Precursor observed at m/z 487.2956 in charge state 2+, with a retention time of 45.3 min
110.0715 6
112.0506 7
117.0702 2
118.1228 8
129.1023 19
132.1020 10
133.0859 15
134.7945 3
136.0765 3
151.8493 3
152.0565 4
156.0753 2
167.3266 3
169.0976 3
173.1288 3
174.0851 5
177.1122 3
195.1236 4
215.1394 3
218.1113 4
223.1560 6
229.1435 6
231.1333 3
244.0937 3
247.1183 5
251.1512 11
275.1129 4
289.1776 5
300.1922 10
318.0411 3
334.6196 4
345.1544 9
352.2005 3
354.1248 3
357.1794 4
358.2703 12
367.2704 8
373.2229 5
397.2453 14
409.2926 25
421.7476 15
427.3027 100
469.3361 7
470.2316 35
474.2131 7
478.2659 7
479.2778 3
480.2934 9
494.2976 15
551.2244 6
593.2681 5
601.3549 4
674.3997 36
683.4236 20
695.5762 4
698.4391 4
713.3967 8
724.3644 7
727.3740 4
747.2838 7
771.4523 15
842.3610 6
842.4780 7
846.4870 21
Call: KTHLPPPAL (0.99)
Modified residues: none
Molecular formula: C46H76N12O11
Mass error: +1.0 ppm
Cleavages seen: 5 of 8
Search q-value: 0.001
Organism: Homo sapiens
Peak labels:
- 110.0715: H immonium
- 132.1020: y1+
- 289.1776: b5++
- 300.1922: y3+
- 352.2005: int THL
- 397.2453: y4+
- 421.7476: b8++
- 480.2934: b4+
- 494.2976: y5+
- 674.3997: b6+
- 771.4523: b7+

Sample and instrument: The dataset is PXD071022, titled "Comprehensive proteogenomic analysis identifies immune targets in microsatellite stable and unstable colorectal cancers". The sample was prepared from Homo sapiens. Conditions of this sample: material: primary tumor tissue (colon); clinical group: colorectal adenocarcinoma; extract: HLA class I peptides (W6/32 immunoprecipitation). No digest: the peptides were measured without adding a protease. Measured on Orbitrap Ascend.